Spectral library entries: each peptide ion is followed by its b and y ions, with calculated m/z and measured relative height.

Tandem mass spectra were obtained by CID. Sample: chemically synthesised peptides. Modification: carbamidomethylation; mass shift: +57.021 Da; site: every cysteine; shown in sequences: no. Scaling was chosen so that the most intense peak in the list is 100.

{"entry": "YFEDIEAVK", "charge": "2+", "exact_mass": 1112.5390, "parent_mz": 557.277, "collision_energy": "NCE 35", "ions": [[246.181, 1, "y2"], [280.176, 1, "y5(2+)"], [311.139, 25, "b2"], [317.218, 4, "y3"], [402.211, 1, "y7(2+)"], [440.182, 8, "b3"], [446.261, 6, "y4"], [475.745, 2, "y8(2+)"], [668.293, 2, "b5"], [674.372, 18, "y6"], [797.335, 2, "b6"], [803.415, 100, "y7"], [868.372, 3, "b7"], [950.483, 10, "y8"], [967.441, 6, "b8"]]}

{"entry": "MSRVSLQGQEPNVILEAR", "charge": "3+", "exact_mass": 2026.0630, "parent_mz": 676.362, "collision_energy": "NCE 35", "ions": [[219.080, 2, "b2"], [246.156, 7, "y2"], [281.144, 1, "b5(2+)"], [301.187, 6, "y5(2+)"], [375.181, 13, "b3"], [375.199, 13, "y3"], [401.716, 4, "b7(2+)"], [430.226, 8, "b8(2+)"], [456.269, 93, "y8(2+)"], [474.249, 5, "b4"], [488.283, 26, "y4"], [494.256, 22, "b9(2+)"], [520.790, 8, "y9(2+)"], [558.777, 100, "b10(2+)"], [561.281, 14, "b5"], [584.820, 12, "y10(2+)"], [601.367, 60, "y5"], [607.303, 5, "b11(2+)"], [613.330, 21, "y11(2+)"], [664.325, 65, "b12(2+)"], [700.435, 14, "y6"], [713.859, 29, "b13(2+)"], [770.401, 25, "b14(2+)"], [777.418, 9, "y14(2+)"], [802.424, 36, "b7"], [814.478, 10, "y7"], [826.943, 25, "b15(2+)"], [826.952, 25, "y15(2+)"], [859.445, 9, "b8"], [891.464, 11, "b16(2+)"], [905.003, 3, "y16(2+)"], [911.531, 98, "y8"], [926.983, 4, "b17(2+)"], [948.518, 4, "y17(2+)"], [987.504, 10, "b9"], [1040.573, 18, "y9"], [1116.547, 32, "b10"], [1168.632, 2, "y10"], [1213.599, 1, "b11"], [1225.654, 4, "y11"], [1426.711, 1, "b13"]]}

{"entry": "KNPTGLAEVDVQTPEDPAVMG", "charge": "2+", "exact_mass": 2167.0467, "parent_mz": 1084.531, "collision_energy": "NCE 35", "ions": [[306.148, 1, "y3"], [340.198, 1, "b3"], [377.185, 1, "y4"], [441.246, 4, "b4"], [474.238, 29, "y5"], [498.267, 2, "b5"], [513.267, 1, "b10(2+)"], [589.265, 3, "y6"], [611.351, 10, "b6"], [677.354, 3, "b13(2+)"], [682.388, 11, "b7"], [718.308, 3, "y7"], [790.402, 1, "b15(2+)"], [811.431, 17, "b8"], [815.360, 73, "y8"], [847.915, 4, "b16(2+)"], [896.442, 7, "b17(2+)"], [910.499, 52, "b9"], [916.408, 42, "y9"], [931.960, 25, "b18(2+)"], [981.494, 51, "b19(2+)"], [1025.526, 34, "b10"], [1044.467, 34, "y10"], [1047.015, 49, "b20(2+)"], [1124.595, 38, "b11"], [1143.535, 8, "y11"], [1252.653, 46, "b12"], [1258.562, 13, "y12"], [1353.701, 100, "b13"], [1357.630, 7, "y13"], [1450.754, 1, "b14"], [1486.673, 6, "y14"], [1557.710, 4, "y15"], [1579.796, 9, "b15"], [1670.794, 1, "y16"], [1694.823, 54, "b16"], [1727.816, 2, "y17"], [1791.876, 1, "b17"], [1828.863, 1, "y18"], [1862.913, 1, "b18"], [1925.916, 5, "y19"], [1961.981, 1, "b19"]]}

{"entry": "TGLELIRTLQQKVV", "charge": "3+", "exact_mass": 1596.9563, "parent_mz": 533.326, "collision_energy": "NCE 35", "ions": [[159.076, 3, "b2"], [173.128, 1, "y3(2+)"], [217.155, 3, "y2"], [237.158, 1, "y4(2+)"], [272.160, 12, "b3"], [301.187, 1, "y5(2+)"], [345.250, 2, "y3"], [357.729, 1, "y6(2+)"], [392.240, 4, "b7(2+)"], [401.203, 13, "b4"], [408.253, 1, "y7(2+)"], [442.764, 4, "b8(2+)"], [473.308, 5, "y4"], [486.303, 38, "y8(2+)"], [499.306, 9, "b9(2+)"], [514.287, 12, "b5"], [542.846, 36, "y9(2+)"], [563.335, 5, "b10(2+)"], [599.388, 68, "y10(2+)"], [601.367, 20, "y5"], [627.364, 10, "b11(2+)"], [627.371, 10, "b6"], [663.909, 100, "y11(2+)"], [691.412, 23, "b12(2+)"], [714.451, 2, "y6"], [720.451, 45, "y12(2+)"], [740.946, 46, "b13(2+)"], [748.962, 35, "y13(2+)"], [783.472, 2, "b7"], [815.499, 3, "y7"], [884.520, 4, "b8"], [971.600, 1, "y8"], [997.604, 2, "b9"], [1125.663, 1, "b10"], [1253.721, 1, "b11"], [1381.816, 1, "b12"]]}

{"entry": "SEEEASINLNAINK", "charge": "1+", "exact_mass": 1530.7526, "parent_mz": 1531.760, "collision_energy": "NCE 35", "ions": [[445.277, 4, "y4"], [475.167, 2, "b4"], [546.204, 4, "b5"], [559.320, 36, "y5"], [633.236, 3, "b6"], [672.404, 35, "y6"], [746.320, 6, "b7"], [786.447, 97, "y7"], [860.363, 6, "b8"], [899.531, 30, "y8"], [973.447, 37, "b9"], [986.563, 50, "y9"], [1057.600, 52, "y10"], [1087.490, 15, "b10"], [1158.527, 100, "b11"], [1186.643, 42, "y11"], [1271.611, 34, "b12"], [1315.685, 84, "y12"], [1385.654, 9, "b13"], [1444.728, 12, "y13"]]}

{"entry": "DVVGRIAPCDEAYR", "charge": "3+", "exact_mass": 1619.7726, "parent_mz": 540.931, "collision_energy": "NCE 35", "ions": [[175.119, 1, "y1"], [205.113, 1, "y3(2+)"], [215.103, 12, "b2"], [269.635, 1, "y4(2+)"], [314.171, 4, "b3"], [320.692, 1, "b6(2+)"], [327.148, 1, "y5(2+)"], [338.182, 1, "y2"], [356.211, 9, "b7(2+)"], [371.193, 1, "b4"], [404.737, 1, "b8(2+)"], [407.163, 1, "y6(2+)"], [409.219, 2, "y3"], [455.690, 35, "y7(2+)"], [484.753, 4, "b9(2+)"], [491.208, 5, "y8(2+)"], [527.294, 2, "b5"], [547.750, 1, "y9(2+)"], [606.788, 1, "b11(2+)"], [625.801, 3, "y10(2+)"], [640.378, 4, "b6"], [642.306, 1, "b12(2+)"], [653.289, 4, "y5"], [654.312, 29, "y11(2+)"], [703.846, 100, "y12(2+)"], [711.415, 18, "b7"], [723.838, 1, "b13(2+)"], [753.380, 1, "y13(2+)"], [813.320, 1, "y6"], [910.372, 12, "y7"], [968.498, 1, "b9"], [981.409, 1, "y8"], [1094.494, 1, "y9"]]}

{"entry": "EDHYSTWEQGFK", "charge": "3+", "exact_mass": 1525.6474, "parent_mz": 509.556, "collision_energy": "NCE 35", "ions": [[147.113, 1, "y1"], [176.105, 1, "y3(2+)"], [240.134, 4, "y4(2+)"], [245.077, 1, "b2"], [273.103, 1, "b4(2+)"], [294.181, 4, "y2"], [304.656, 6, "y5(2+)"], [351.203, 18, "y3"], [367.143, 5, "b6(2+)"], [382.136, 1, "b3"], [397.695, 43, "y6(2+)"], [448.219, 7, "y7(2+)"], [460.183, 21, "b7(2+)"], [479.261, 35, "y4"], [491.735, 100, "y8(2+)"], [524.704, 8, "b8(2+)"], [545.199, 2, "b4"], [573.267, 2, "y9(2+)"], [588.733, 5, "b9(2+)"], [608.304, 74, "y5"], [617.244, 4, "b10(2+)"], [632.231, 4, "b5"], [641.796, 2, "y10(2+)"], [690.778, 8, "b11(2+)"], [699.310, 5, "y11(2+)"], [733.279, 14, "b6"], [794.383, 19, "y6"], [895.431, 1, "y7"], [919.358, 5, "b7"], [982.463, 1, "y8"], [1048.401, 1, "b8"], [1145.526, 1, "y9"], [1176.459, 1, "b9"], [1233.481, 1, "b10"], [1282.585, 1, "y10"]]}

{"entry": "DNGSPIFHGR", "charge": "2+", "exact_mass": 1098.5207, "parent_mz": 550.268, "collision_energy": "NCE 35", "ions": [[175.119, 1, "y1"], [230.077, 7, "b2"], [232.140, 8, "y2"], [287.099, 6, "b3"], [315.180, 1, "y5(2+)"], [363.706, 21, "y6(2+)"], [369.199, 21, "y3"], [374.131, 9, "b4"], [407.222, 8, "y7(2+)"], [435.733, 16, "y8(2+)"], [471.183, 1, "b5"], [492.754, 42, "y9(2+)"], [516.268, 39, "y4"], [584.267, 4, "b6"], [629.352, 5, "y5"], [726.405, 100, "y6"], [731.336, 4, "b7"], [813.437, 6, "y7"], [868.395, 8, "b8"], [870.458, 6, "y8"], [925.416, 1, "b9"], [984.501, 1, "y9"]]}

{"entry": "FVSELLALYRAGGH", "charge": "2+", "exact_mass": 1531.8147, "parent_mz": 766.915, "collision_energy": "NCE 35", "ions": [[213.098, 1, "y2"], [247.144, 2, "b2"], [270.120, 3, "y3"], [334.176, 2, "b3"], [341.157, 12, "y4"], [387.206, 1, "y7(2+)"], [422.725, 1, "y8(2+)"], [463.219, 4, "b4"], [479.267, 3, "y9(2+)"], [497.258, 35, "y5"], [535.809, 3, "y10(2+)"], [576.303, 10, "b5"], [600.330, 5, "y11(2+)"], [632.358, 1, "b11(2+)"], [643.846, 36, "y12(2+)"], [660.321, 88, "y6"], [689.380, 11, "b13(2+)"], [689.387, 11, "b6"], [693.380, 4, "y13(2+)"], [760.424, 1, "b7"], [773.405, 46, "y7"], [844.442, 100, "y8"], [873.508, 12, "b8"], [957.526, 58, "y9"], [1036.571, 5, "b9"], [1070.611, 15, "y10"], [1192.672, 26, "b10"], [1199.653, 3, "y11"], [1263.710, 12, "b11"], [1286.685, 11, "y12"], [1320.731, 10, "b12"], [1377.753, 20, "b13"], [1385.754, 1, "y13"]]}

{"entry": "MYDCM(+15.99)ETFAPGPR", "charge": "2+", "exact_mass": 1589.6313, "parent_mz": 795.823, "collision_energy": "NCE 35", "ions": [[272.172, 3, "y2"], [295.111, 3, "b2"], [329.193, 6, "y3"], [373.203, 1, "y7(2+)"], [410.138, 4, "b3"], [426.246, 100, "y4"], [497.283, 61, "y5"], [511.242, 4, "y9(2+)"], [570.169, 3, "b4"], [591.258, 6, "y10(2+)"], [644.352, 21, "y6"], [648.771, 16, "y11(2+)"], [717.204, 5, "b5"], [730.303, 4, "y12(2+)"], [745.399, 16, "y7"], [846.247, 6, "b6"], [874.442, 15, "y8"], [947.294, 7, "b7"], [1021.477, 10, "y9"], [1094.363, 29, "b8"], [1165.400, 52, "b9"], [1181.508, 7, "y10"], [1262.453, 4, "b10"], [1296.535, 17, "y11"], [1319.474, 2, "b11"], [1416.527, 1, "b12"], [1459.598, 1, "y12"]]}

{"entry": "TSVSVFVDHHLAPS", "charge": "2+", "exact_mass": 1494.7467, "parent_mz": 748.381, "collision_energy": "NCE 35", "ions": [[274.140, 4, "y3"], [288.155, 1, "b3"], [375.187, 1, "b4"], [387.224, 1, "y4"], [438.222, 4, "y8(2+)"], [474.256, 1, "b5"], [524.283, 3, "y5"], [555.272, 7, "b10(2+)"], [561.291, 1, "y10(2+)"], [604.807, 5, "y11(2+)"], [611.814, 26, "b11(2+)"], [621.324, 1, "b6"], [647.333, 100, "b12(2+)"], [654.341, 5, "y12(2+)"], [661.342, 6, "y6"], [695.859, 18, "b13(2+)"], [697.857, 1, "y13(2+)"], [776.369, 7, "y7"], [835.420, 1, "b8"], [875.437, 7, "y8"], [972.479, 2, "b9"], [1022.505, 19, "y9"], [1109.537, 7, "b10"], [1121.574, 3, "y10"], [1208.606, 5, "y11"], [1222.621, 21, "b11"], [1293.659, 76, "b12"], [1307.674, 1, "y12"]]}